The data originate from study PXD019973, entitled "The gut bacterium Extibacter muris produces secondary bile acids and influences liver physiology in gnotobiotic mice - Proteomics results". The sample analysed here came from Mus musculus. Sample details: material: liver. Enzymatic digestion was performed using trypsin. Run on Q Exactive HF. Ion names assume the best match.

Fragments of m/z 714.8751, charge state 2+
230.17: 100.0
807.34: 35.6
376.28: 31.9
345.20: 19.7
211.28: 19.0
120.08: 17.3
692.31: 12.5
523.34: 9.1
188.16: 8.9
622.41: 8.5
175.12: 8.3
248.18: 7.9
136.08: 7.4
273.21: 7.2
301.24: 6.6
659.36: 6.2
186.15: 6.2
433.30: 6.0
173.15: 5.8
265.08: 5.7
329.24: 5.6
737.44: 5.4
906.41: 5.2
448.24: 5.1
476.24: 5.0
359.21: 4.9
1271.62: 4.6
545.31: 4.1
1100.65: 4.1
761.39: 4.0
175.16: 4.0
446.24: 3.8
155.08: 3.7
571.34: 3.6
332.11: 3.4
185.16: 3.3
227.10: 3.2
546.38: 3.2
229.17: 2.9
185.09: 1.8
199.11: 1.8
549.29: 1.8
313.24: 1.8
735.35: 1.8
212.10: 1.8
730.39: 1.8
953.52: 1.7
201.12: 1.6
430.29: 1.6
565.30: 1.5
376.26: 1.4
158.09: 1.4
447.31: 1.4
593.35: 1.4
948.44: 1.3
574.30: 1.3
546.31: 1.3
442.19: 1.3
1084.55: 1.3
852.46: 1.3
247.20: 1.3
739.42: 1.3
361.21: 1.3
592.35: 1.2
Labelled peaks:
- y1, 376.28
- y2, 523.34
- y3, 622.41
- y4, 737.44
- y5, 852.46
- y6, 953.52
- y7, 1084.55
- b1, 345.20
- b2, 476.24
- b4, 692.31
- b5, 807.34
- b6, 906.41
- a2, 448.24
- a3, 549.29
- internal TDD, 332.11
- imm(F), 120.08
- cleaved tag, 230.17
ID: [TMT6plex]-DMTDDVFK[TMT6plex]
Probability: 99%
Alternative assignments: n/a
Modifications: a TMT 6/10/11-plex tag on the N-terminus and a TMT 6/10/11-plex tag on K8
Chemical formula: C57[13C]8H103N11[15N]2O20S
Calculated monoisotopic mass: 1427.7372 Da
Precursor error: -1.1 ppm
Matched intensity: 59%
Cleavages seen: 7 of 7
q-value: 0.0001
Protein match: Formimidoyltransferase-cyclodeaminase (Ftcd, Q91XD4)
Species: Mus musculus
Order taken from the database: none